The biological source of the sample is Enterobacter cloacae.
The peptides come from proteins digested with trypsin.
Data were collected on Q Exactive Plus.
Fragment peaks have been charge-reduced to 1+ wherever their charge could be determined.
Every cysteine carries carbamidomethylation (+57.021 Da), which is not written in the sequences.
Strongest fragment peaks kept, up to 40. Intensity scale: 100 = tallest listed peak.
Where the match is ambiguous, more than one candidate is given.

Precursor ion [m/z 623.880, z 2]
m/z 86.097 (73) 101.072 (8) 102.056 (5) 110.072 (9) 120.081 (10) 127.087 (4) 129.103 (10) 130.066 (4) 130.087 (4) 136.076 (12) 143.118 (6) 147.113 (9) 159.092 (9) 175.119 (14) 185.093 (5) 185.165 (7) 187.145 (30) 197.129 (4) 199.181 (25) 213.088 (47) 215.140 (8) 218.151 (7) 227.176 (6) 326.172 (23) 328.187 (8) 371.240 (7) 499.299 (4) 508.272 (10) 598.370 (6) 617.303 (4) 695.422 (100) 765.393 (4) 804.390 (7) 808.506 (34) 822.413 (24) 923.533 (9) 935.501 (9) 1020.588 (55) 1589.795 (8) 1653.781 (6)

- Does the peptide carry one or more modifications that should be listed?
  No.

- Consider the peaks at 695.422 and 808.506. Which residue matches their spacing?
  Gap of 113.084 observed, consistent with residue mass 113.084 for leucine or isoleucine (L/I).

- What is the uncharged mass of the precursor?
  Applying (m/z − 1.00728) × 2 yields 1245.745 Da.

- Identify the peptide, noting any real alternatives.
  LLPDLPVQPVR (confidence 99%)

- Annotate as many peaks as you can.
  - 86.097: immonium L/I
- 101.072: immonium Q
- 175.119: y(1)
- 185.093: PD-CO internal
- 197.129: PV internal
- 199.181: a(2)
- 213.088: PD internal
- 227.176: b(2)
- 326.172: LPD internal
- 371.240: y(3)
- 499.299: y(4)
- 598.370: y(5)
- 695.422: y(6)
- 808.506: y(7)
- 923.533: y(8)
- 1020.588: y(9)

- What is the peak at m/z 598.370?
  m/z 598.370 is labelled y(5), which refers to the last 5 residues (VQPVR), charge 1+.